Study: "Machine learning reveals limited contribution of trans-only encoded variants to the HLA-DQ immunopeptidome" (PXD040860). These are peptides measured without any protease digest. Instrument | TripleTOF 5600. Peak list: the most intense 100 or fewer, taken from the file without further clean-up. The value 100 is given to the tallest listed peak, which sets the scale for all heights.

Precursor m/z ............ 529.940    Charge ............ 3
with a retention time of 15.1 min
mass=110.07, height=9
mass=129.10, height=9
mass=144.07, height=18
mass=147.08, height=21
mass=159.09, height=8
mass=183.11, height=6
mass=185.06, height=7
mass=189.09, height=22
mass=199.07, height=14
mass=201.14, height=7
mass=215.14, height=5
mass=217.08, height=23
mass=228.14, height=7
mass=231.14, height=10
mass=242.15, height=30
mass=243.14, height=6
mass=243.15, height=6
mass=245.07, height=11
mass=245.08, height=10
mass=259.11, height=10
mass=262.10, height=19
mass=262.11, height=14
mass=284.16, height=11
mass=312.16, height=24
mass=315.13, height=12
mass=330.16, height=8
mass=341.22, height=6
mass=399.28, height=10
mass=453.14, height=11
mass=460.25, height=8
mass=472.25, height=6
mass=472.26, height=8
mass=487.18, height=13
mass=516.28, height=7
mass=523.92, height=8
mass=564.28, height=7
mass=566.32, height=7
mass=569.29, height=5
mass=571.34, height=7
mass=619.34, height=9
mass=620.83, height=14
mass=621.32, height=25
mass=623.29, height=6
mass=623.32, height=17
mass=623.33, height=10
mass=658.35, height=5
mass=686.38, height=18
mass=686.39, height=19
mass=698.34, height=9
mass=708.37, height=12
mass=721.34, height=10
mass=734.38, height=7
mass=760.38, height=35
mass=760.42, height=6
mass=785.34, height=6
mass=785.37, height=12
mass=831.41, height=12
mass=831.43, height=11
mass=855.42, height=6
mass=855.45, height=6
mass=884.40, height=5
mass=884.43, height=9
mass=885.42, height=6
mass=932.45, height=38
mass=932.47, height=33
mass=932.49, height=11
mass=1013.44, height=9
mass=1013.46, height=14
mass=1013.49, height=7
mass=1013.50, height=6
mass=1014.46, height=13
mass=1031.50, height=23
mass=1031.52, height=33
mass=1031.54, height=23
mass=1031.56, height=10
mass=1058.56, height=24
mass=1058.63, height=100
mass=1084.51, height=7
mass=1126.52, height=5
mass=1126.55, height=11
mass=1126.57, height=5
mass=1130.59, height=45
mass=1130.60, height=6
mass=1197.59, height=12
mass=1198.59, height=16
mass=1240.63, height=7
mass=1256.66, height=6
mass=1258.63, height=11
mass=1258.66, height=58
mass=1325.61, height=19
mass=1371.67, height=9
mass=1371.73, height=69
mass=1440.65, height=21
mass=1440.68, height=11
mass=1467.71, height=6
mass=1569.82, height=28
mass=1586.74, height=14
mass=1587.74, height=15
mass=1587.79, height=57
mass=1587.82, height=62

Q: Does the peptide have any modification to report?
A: No.

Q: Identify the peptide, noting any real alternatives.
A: DTLQVVTAHYRTSP [fairly high, 90%]

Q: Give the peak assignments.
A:
y12 1371.73
y11 1258.66
y10 1130.59
y6 760.38
y8 932.47
y9 1031.52
y11-NH3 2+ 621.32
y5 2+ 312.16
b2 217.08
a2 189.09
y12 2+ 686.38
y5 623.32
b2-H2O 199.07
y11-H2O 2+ 620.83
y7 831.41
y4 460.25
b3 330.16
y11-H2O 1240.63
y9-H2O 1013.50
internal LQV 341.22

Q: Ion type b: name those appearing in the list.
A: b2 and b3.